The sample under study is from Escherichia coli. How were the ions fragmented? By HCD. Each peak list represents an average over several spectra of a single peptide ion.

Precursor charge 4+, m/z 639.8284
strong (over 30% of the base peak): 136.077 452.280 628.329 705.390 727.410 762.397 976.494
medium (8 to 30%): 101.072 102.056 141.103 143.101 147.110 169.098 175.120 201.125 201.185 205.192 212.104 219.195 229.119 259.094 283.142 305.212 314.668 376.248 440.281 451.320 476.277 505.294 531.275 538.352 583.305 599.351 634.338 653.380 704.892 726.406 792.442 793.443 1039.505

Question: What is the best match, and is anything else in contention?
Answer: [iTRAQ8plex]-AEEAGVDLVEISPNAEPPVC[Carbamidomethyl]R (high)

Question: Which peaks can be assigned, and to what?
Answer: immonium E = 102.056, y1 = 175.120, int PNA = 283.142, tag ion = 305.212, y5++ = 314.668, b1 = 376.248, b2 = 505.294, y4 = 531.275, y5 = 628.329, b3 = 634.338, b5 = 762.397, b7 = 976.494, y9 = 1039.505

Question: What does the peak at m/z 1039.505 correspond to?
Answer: The peak at m/z 1039.505 belongs to y9, i.e. the last 9 residues (PNAEPPVCR), charge 1+.